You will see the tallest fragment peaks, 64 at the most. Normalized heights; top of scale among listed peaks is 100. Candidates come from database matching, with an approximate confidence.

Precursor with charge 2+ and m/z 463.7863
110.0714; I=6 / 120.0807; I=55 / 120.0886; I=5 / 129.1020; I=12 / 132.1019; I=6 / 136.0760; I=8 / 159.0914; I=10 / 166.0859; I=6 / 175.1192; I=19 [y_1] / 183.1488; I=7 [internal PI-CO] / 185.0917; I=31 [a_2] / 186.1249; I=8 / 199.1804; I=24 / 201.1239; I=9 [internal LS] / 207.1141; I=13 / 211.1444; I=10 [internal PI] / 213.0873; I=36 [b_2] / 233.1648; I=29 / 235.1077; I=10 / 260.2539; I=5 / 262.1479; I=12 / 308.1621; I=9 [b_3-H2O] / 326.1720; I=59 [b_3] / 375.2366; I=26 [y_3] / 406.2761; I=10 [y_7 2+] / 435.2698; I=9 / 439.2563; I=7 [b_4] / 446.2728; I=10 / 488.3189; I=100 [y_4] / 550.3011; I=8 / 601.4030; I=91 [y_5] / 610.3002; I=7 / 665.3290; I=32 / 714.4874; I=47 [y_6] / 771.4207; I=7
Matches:
- DPILLSLR 0.90
Modified residues: none
Formula: C42H75N11O12
Precursor mass error: -1.7 ppm
Share of listed intensity explained: 62%
Backbone bonds with an ion: 6 of 7
Order not fixed by the main ion series: S6-L7

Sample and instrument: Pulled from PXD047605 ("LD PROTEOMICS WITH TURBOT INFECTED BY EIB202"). Sample from Scophthalmus maximus. Digested with trypsin. Acquisition details: instrument Q Exactive HF, fragmentation HCD.